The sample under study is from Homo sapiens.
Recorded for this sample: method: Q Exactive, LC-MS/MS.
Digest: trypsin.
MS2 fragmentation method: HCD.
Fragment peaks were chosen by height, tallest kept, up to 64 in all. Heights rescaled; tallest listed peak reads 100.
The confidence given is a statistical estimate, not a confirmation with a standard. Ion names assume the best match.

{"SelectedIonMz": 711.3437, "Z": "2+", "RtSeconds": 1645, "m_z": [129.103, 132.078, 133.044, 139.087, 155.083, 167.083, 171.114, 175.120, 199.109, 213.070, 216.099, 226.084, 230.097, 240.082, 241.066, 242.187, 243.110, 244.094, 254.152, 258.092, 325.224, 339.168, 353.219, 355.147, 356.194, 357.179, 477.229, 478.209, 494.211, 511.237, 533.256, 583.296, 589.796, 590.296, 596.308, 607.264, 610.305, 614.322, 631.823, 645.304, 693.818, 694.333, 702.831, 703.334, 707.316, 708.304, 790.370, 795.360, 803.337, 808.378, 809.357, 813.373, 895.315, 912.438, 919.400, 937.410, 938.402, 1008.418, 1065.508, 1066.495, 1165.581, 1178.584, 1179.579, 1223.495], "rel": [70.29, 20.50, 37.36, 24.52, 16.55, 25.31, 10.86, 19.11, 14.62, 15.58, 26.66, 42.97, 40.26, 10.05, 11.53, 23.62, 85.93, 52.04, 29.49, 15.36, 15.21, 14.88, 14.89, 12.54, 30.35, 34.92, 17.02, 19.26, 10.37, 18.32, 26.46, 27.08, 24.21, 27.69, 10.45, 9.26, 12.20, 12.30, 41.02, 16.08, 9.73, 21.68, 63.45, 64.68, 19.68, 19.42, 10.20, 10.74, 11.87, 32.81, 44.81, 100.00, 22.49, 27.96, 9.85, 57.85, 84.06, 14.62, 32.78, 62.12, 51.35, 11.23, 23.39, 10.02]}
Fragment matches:
175.120 y1
477.229 y4
707.316 y6
808.378 y7
937.410 y8
1065.508 y9
533.256 y9++
1178.584 y10
589.796 y10++
244.094 b2
357.179 b3
614.322 b5
919.400 y8-H2O
645.304 y11-NH3++
226.084 b2-H2O
339.168 b3-H2O
596.308 b5-H2O
216.099 a2
702.831 precursor-NH3++
133.044 immonium C(cam)
590.296 y10++ isotope
703.334 precursor-NH3++ isotope
ID: N[+0.9840]QLKETTEAAC[+57.0215]R - 70%; NQ[+0.9840]LKETTEAAC[+57.0215]R - 25%
The site of the modification is ambiguous.
Protein's organism: Homo sapiens
Neutral mass: 1420.673 Da